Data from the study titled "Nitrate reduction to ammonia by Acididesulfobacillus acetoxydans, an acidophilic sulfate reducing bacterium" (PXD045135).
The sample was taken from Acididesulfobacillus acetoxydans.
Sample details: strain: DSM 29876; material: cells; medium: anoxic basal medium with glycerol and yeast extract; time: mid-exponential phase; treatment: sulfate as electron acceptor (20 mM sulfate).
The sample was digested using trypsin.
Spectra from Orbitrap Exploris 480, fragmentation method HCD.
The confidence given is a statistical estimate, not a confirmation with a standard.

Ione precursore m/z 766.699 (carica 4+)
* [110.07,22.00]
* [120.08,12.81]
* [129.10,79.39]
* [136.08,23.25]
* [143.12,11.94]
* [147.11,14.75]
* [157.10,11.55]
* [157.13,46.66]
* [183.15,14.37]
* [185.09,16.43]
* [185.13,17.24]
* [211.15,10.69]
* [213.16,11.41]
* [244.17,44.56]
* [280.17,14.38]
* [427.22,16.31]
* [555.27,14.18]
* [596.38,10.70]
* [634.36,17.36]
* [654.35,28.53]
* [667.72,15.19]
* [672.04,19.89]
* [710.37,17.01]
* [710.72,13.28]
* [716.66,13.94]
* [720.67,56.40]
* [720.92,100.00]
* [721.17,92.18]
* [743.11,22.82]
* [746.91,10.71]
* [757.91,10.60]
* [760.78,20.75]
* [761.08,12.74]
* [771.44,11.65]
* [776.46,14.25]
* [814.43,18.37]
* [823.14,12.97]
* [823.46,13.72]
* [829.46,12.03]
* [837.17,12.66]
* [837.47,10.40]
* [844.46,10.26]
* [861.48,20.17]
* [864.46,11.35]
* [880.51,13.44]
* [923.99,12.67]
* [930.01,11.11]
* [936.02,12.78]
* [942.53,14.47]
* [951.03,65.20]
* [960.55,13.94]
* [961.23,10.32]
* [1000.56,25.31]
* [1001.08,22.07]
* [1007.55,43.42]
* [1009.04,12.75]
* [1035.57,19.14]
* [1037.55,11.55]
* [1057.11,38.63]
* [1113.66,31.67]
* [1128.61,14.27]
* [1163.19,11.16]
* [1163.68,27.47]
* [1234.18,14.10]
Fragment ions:
ion	m/z
y1	147.11
y2	244.17
y9	942.53
y17++	951.03
y17+++	634.36
y18++	1000.56
y19++	1057.11
y20++	1113.66
y21++	1163.19
y26+++	960.55
y26++++	720.67
b2	185.13
y1-H2O	129.10
a2	157.13
int PSIE	427.22
int PSIEQV	654.35
imm(Y)	136.08
y26++++ isotope	720.92
y26++++ 2nd isotope	721.17
Proposed sequence: AIPSIEQVIIVPYLRDSKVNSALAEIPK - 90%
Modified residues: none
Formula: C140H235N35O41
Intensity explained: 52%
From protein: Acetoacetate-CoA ligase/acetate-CoA ligase (DEACI_0118, A0A8S0WDS1)
Species: Acididesulfobacillus acetoxydans
Measured neutral mass: 3062.767 Da